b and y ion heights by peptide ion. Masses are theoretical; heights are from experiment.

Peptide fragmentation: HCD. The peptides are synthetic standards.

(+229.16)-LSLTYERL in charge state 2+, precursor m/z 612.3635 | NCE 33
132.102 48 y1
288.203 619 y2
343.254 571 b1
430.286 238 b2
543.370 333 b3
546.816 999 b7^2
580.309 95 y4
644.418 761 b4
681.357 190 y5
794.441 190 y6
807.481 380 b5
881.473 666 y7
936.524 571 b6

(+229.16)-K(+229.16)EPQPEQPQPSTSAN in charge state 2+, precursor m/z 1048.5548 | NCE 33
133.061 30 y1
204.098 40 y2
291.130 30 y3
392.178 70 y4
479.210 20 y5
576.262 999 y6
587.428 210 b1
648.372 609 b7^2
696.898 80 b8^2
704.321 20 y7
716.471 480 b2
760.927 629 b9^2
801.374 350 y8
809.454 10 b10^2
813.523 30 b3
852.970 70 b11^2
903.494 50 b12^2
941.582 470 b4
947.010 40 b13^2
982.528 40 b14^2
1155.528 60 y11
1167.677 190 b6
1295.736 450 b7
1380.639 10 y13
1520.847 170 b9

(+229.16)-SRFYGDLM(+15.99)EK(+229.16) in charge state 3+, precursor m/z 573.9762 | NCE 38
237.155 60 b2^2
317.202 10 b1
326.681 10 y3^2
376.276 200 y1
392.221 10 b4^2
420.732 20 b5^2
469.247 10 y6^2
473.303 10 b2
478.245 999 b6^2
505.318 230 y2
534.787 80 b7^2
608.305 20 b8^2
652.354 30 y3
672.826 10 b9^2
765.438 50 y4
937.486 10 y6
955.484 70 b6
1068.568 20 b7

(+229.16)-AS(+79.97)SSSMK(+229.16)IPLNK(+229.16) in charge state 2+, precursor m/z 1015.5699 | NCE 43
301.207 260 b1
376.276 549 y1
490.319 450 y2
603.403 110 y3
700.456 999 y4
813.540 110 y5

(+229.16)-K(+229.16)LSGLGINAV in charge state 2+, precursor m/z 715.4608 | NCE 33
189.123 40 y2
303.166 50 y3
479.328 110 b5^2
507.839 470 b6^2
564.381 450 b7^2
587.428 40 b1
621.403 999 b8^2
656.921 559 b9^2
700.512 20 b2
787.544 20 b3
844.566 10 b4
957.650 30 b5
1014.671 50 b6
1127.755 50 b7

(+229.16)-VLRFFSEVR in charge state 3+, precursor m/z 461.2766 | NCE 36
175.119 849 y1
245.635 10 y4^2
274.187 619 y2
299.716 360 b3^2
319.169 20 y5^2
329.239 420 b1
373.250 50 b4^2
403.230 150 y3
442.323 280 b2
446.784 70 b5^2
470.754 30 y7^2
490.262 659 y4
527.296 160 y8^2
554.821 999 b7^2
604.355 210 b8^2
637.330 500 y5
784.399 400 y6
1053.584 20 y8
1108.635 70 b7

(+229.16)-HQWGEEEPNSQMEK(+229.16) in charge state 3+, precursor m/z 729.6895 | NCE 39
248.147 40 b2^2
318.683 30 y3^2
341.187 90 b3^2
367.229 649 b1
369.698 430 b4^2
376.276 839 y1
434.219 430 b5^2
495.288 919 b2
498.740 310 b6^2
505.318 939 y2
531.776 100 y7^2
563.262 170 b7^2
611.788 30 b8^2
636.359 999 y3
681.367 290 b3
738.388 220 b4
764.417 230 y4
851.449 430 y5
867.431 440 b5
965.492 130 y6
996.474 440 b6
1062.545 210 y7
1125.516 569 b7

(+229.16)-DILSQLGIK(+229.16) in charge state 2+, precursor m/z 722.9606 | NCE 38
345.197 869 b1
376.276 999 y1
458.281 599 b2
489.360 420 y2
546.381 50 y3
571.365 450 b3
659.465 190 y4
786.456 190 b5
874.556 280 y6
956.561 280 b7
987.640 150 y7
1069.646 140 b8
1100.724 90 y8

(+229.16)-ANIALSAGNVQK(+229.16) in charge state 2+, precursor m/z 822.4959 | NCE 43
301.207 500 b1
376.276 390 y1
415.250 999 b2
504.334 250 y2
528.334 470 b3
599.371 529 b4
603.403 80 y3
712.456 170 b5
717.446 30 y4
774.467 80 y5
799.488 100 b6
845.504 50 y6
870.525 30 b7
927.546 40 b8
932.536 70 y7
1041.589 60 b9
1045.620 30 y8
1116.657 30 y9
1140.657 10 b10

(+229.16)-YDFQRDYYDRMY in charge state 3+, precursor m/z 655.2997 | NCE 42
182.081 90 y1
313.122 40 y2
393.234 150 b1
469.223 310 y3
470.248 60 b5^2
508.260 999 b2
513.205 20 y7^2
527.761 280 b6^2
584.250 140 y4
591.256 10 y8^2
609.293 90 b7^2
655.329 240 b3
690.825 70 b8^2
728.819 120 y10^2
747.313 260 y5
748.338 390 b9^2
783.387 110 b4
826.389 10 b10^2
910.376 240 y6
1025.403 110 y7
1217.579 10 b7

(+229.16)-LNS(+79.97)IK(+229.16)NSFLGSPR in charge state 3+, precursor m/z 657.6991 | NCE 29
175.119 130 y1
272.172 150 y2
343.254 180 b1
359.204 30 y3
416.225 70 y4
457.297 60 b2
529.309 70 y5
547.822 270 b5^2
604.844 190 b6^2
617.859 320 y9^2
648.360 150 b7^2
674.401 999 y10^2
676.378 40 y6
721.894 50 b8^2
763.410 70 y7
778.436 80 b9^2
814.922 50 y12^2
877.453 80 y8
898.989 80 b12^2

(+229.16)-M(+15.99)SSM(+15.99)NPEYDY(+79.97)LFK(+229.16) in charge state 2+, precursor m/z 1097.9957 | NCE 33
376.276 999 y1
377.206 290 b1
464.238 120 b2
523.344 480 y2
551.270 140 b3
636.428 180 y3
692.325 40 y8^2
698.305 100 b4
749.347 160 y9^2
812.348 310 b5
879.458 679 y4
1038.443 110 b7
1157.548 310 y6
1201.507 40 b8
1286.591 40 y7
1316.534 110 b9
1383.644 639 y8
1497.686 120 y9
1644.722 40 y10
1731.754 40 y11
1818.786 50 y12

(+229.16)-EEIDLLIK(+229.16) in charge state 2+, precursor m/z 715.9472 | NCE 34
359.213 350 b1
376.276 949 y1
488.255 480 b2
489.360 460 y2
601.339 300 b3
602.444 330 y3
716.366 999 b4
829.450 480 b5
830.555 340 y5
942.535 619 b6
943.639 250 y6
1055.619 370 b7
1072.682 210 y7